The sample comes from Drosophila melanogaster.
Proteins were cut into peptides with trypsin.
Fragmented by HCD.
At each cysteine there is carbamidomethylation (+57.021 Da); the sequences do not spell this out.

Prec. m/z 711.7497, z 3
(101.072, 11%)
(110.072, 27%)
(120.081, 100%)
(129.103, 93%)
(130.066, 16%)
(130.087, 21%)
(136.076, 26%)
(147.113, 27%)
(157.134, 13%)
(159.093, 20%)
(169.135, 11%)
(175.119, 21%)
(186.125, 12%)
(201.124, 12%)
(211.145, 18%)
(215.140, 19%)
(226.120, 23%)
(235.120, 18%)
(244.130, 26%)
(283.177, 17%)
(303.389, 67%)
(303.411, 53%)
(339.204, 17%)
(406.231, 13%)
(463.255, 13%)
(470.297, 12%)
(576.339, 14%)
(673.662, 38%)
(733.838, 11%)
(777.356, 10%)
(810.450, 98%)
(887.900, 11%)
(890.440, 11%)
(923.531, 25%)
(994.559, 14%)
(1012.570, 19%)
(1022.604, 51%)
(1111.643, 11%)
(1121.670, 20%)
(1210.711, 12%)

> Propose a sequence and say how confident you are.
DKLLTLDNVVVLPHIGSATK
Probability: 99%

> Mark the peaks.
immonium H	110.072
y1-H2O	129.103
y1-NH3	130.087
y1	147.113
int. LP	211.145
int. LT	215.140
b2-H2O	226.120
int. PH	235.120
b2	244.130
b3-H2O	339.204
y4	406.231
y5	463.255
b4	470.297
y6	576.339
y8	810.450
y9	923.531
b9-H2O	994.559
b9	1012.570
y10	1022.604
b10	1111.643
y11	1121.670
b11	1210.711

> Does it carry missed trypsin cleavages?
The peptide has 1, after K2.

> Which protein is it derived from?
Glyoxylate reductase/hydroxypyruvate reductase (CG9331-RA, C6TP73), residues 324 to 343 (other genes whose proteins hold it: 1).